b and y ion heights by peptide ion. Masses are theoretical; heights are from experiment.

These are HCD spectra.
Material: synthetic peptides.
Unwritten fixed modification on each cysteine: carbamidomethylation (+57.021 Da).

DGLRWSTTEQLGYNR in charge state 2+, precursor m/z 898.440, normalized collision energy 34
[175.119] 12 <y1>
[442.241] 6 <b4>
[509.247] 5 <y4>
[622.331] 2 <y5>
[750.389] 5 <y6>
[755.873] 2 <y12²⁺>
[840.926] 100 <y14²⁺>
[879.432] 3 <y7>
[917.448] 2 <b8>
[980.480] 3 <y8>
[1046.490] 6 <b9>
[1081.527] 4 <y9>
[1168.559] 11 <y10>
[1174.549] 4 <b10>
[1287.633] 2 <b11>
[1344.654] 2 <b12>
[1354.639] 13 <y11>
[1621.760] 2 <b14>

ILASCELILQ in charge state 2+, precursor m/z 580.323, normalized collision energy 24
[147.076] 100 <y1>
[227.175] 11 <b2>
[260.160] 81 <y2>
[298.213] 2 <b3>
[373.245] 4 <y3>
[674.318] 27 <b6>
[787.402] 64 <b7>
[900.486] 67 <b8>
[933.471] 4 <y8>
[1013.570] 17 <b9>

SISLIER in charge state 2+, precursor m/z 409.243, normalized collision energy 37
[175.119] 49 <y1>
[201.123] 39 <b2>
[288.155] 2 <b3>
[304.162] 9 <y2>
[417.246] 20 <y3>
[530.330] 12 <y4>
[617.362] 100 <y5>
[730.446] 1 <y6>

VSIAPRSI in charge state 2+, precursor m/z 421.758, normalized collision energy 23
[132.102] 1 <y1>
[187.108] 44 <b2>
[219.134] 1 <y2>
[236.648] 5 <y4²⁺>
[272.166] 7 <y5²⁺>
[300.192] 11 <b3>
[312.695] 1 <b6²⁺>
[328.708] 15 <y6²⁺>
[356.211] 1 <b7²⁺>
[371.229] 10 <b4>
[372.224] 7 <y7²⁺>
[375.235] 1 <y3>
[472.288] 98 <y4>
[543.325] 100 <y5>
[624.383] 1 <b6>
[656.409] 82 <y6>
[711.415] 1 <b7>
[743.441] 58 <y7>